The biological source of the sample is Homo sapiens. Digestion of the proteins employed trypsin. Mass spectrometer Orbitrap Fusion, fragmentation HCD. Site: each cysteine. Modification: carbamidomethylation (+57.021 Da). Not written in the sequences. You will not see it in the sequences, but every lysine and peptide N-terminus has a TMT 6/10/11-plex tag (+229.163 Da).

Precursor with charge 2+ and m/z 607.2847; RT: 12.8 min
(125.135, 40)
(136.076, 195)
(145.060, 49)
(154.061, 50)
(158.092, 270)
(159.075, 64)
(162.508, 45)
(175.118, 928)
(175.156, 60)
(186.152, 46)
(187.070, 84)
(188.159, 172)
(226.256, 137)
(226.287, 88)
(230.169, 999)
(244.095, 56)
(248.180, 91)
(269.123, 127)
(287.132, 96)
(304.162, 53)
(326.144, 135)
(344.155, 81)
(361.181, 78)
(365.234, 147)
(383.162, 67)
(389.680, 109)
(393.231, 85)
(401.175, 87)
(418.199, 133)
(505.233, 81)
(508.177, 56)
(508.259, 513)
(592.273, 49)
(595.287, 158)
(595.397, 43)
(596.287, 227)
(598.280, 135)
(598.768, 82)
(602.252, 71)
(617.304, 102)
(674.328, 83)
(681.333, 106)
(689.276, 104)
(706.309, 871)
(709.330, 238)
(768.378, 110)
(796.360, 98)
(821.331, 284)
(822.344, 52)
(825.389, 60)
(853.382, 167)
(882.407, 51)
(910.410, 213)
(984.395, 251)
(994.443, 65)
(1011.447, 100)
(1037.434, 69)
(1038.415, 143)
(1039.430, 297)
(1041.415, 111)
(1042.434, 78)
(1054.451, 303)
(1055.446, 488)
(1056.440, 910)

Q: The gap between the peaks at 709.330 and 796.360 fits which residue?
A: Gap of 87.030 observed, consistent with residue mass 87.032 for serine (S).

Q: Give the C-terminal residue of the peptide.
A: Arginine, written R.

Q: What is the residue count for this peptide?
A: 9 amino acid residues.

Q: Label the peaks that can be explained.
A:
mz,ion
136.076,Y immonium
145.060,int(SG)
158.092,y1-NH3
159.075,int(GE-CO)
175.118,y1
187.070,int(GE)
230.169,tag ion
287.132,y2-NH3
304.162,y2
344.155,y3-NH3
361.181,y3
365.234,a1
393.231,b1
401.175,y4-NH3
418.199,y4
505.233,y5
508.259,b2
595.287,b3
598.280,precursor-H2O++
598.768,precursor-NH3++
602.252,y6-NH3
681.333,a4
689.276,y7-NH3
706.309,y7
709.330,b4
796.360,b5
821.331,y8
825.389,a6
853.382,b6
882.407,a7
910.410,b7
1011.447,a8
1039.430,b8

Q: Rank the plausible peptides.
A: YDSNSGGER (0.99)

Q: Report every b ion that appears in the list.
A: b1, b2, b3, b4, b5, b6, b7 and b8.